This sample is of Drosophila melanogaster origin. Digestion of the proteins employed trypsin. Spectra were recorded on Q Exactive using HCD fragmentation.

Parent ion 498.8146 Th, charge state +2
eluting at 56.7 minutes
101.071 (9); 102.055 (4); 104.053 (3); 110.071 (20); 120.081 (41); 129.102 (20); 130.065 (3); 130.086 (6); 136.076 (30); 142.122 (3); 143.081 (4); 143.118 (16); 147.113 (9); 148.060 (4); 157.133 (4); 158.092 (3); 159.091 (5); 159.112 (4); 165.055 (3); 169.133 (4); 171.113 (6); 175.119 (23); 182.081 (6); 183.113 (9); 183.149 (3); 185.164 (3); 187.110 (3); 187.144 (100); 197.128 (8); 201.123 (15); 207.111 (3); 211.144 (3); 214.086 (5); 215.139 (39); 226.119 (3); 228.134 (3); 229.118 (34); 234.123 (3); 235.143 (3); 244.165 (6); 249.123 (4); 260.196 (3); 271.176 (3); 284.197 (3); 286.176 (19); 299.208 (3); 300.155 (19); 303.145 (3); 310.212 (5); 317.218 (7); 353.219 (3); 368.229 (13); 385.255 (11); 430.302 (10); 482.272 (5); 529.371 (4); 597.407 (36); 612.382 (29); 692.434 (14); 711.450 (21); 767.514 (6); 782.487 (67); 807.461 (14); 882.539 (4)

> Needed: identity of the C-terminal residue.
R, that is, arginine.

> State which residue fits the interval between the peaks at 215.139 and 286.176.
The step is 71.037; alanine (A) has residue mass 71.037 and matches it.

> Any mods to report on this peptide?
None to report.

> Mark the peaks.
175.119 = y1 +R, 385.255 = y3 +PL, 711.450 = y6 +VLN, 782.487 = y7 +A, 215.139 = b2 +TL, 286.176 = b3 +A, 158.092 = y1-NH3, 271.176 = y2-NH3, 368.229 = y3-NH3, 482.272 = y4-NH3, 197.128 = b2-H2O, 187.144 = a2, 143.118 = internal AV-CO, 171.113 = internal AV, 183.149 = internal PL-CO, 211.144 = internal PL, 228.134 = internal LN, 284.197 = internal LAV

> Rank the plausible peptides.
TLAVLNPLR - near certain, 99%

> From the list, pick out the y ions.
y1, y3, y6 and y7.

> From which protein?
Protein YIPF (Yip1d1, Q9VK46), residues 113 to 121.

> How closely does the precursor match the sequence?
+1.9 ppm, based on a calculated m/z of 498.8137.

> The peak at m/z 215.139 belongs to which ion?
m/z 215.139 is assigned as b2, that is, the first 2 residues (TL), charge 1+.